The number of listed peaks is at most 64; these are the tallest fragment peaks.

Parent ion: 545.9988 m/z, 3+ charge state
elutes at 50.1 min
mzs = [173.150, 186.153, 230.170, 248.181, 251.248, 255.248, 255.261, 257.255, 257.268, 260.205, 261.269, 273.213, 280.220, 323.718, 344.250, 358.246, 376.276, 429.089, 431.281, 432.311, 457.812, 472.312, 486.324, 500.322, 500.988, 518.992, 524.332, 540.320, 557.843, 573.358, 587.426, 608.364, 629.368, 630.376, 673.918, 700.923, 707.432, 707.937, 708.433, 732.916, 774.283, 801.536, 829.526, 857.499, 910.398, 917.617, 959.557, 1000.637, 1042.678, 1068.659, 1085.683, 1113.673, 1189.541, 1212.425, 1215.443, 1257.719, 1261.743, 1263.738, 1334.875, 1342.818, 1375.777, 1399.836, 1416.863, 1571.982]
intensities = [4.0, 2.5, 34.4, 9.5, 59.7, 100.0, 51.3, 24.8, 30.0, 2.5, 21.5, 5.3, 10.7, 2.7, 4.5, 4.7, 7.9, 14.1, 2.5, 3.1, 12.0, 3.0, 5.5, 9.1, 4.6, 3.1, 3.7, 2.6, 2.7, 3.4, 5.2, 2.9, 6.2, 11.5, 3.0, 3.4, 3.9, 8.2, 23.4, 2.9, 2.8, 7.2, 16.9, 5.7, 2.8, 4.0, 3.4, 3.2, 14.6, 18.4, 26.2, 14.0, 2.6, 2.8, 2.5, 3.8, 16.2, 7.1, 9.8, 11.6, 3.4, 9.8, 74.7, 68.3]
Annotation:
ion	m/z
y1	376.276
b1	587.426
b2(2+)	358.246
b4	829.526
b6(2+)	500.322
b7	1113.673
y3-CH4SO	573.358
y4-CH4SO	630.376
y7-CH4SO	857.499
a4	801.536
a7	1085.683
precursor-NH3(3+)	540.320
whole tag	230.170
Interpretation: [TMT6plex]-K[TMT6plex]QGGLGNM[Oxidation]K[TMT6plex] - 0.90
PTMs: a TMT 6/10/11-plex tag on the N-terminus, a TMT 6/10/11-plex tag on K1, oxidation on M8 and a TMT 6/10/11-plex tag on K9
Formula: C62[13C]12H129N16[15N]3O19S
Theoretical neutral mass: 1634.9746 Da
Precursor error: -0.0 ppm
Share of listed intensity explained: 18%
Backbone bonds with an ion: 6 of 8
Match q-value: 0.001
Source protein: Peroxiredoxin-1 (A0A3Q2E1H5)
Protein positions: 92-100
Order not fixed by the main ion series: L5-G6

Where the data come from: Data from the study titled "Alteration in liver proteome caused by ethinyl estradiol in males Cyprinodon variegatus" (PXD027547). Organism: Cyprinodon variegatus. Sample details: run type: fraction series; material: liver; sex: male; TMT mix: 5 ethinyl estradiol 100 ng/L pools and 5 solvent control (DMSO) pools; time: 7 days exposure. Cleavage enzyme: trypsin. Instrument = LTQ Orbitrap Elite.